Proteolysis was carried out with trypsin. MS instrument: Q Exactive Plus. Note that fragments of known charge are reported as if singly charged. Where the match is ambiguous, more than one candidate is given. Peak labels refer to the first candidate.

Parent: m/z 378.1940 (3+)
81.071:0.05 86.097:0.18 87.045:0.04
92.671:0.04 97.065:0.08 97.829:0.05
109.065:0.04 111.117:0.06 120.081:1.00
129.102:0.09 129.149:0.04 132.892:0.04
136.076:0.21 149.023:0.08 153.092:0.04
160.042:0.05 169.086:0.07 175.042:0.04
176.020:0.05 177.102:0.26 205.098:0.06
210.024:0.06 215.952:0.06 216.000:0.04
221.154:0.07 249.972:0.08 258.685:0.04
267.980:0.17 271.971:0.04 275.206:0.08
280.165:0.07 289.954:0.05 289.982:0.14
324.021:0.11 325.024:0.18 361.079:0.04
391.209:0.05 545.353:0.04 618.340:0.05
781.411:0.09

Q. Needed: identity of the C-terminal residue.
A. K (lysine).

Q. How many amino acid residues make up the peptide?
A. Length: 9 residues.

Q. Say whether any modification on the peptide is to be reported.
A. The answer is no.

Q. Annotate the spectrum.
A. 275.206 = y2 +KK; 781.411 = y6; 391.209 = y6 2+; 205.098 = b2 +FG; 129.102 = y1-H2O; 177.102 = a2; 86.097 = imm L/I; 120.081 = imm F; 136.076 = imm Y

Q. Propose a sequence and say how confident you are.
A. FGFYDLDKK
Confidence: high
Close rivals: -

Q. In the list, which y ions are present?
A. y2 and y6.

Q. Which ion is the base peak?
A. What appears at m/z 120.081 is imm F, namely the immonium ion of phenylalanine.

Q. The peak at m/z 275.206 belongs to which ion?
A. That peak, m/z 275.206, is y2: the last 2 residues (KK), charge 1+.

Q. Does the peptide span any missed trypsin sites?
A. 1: after K8.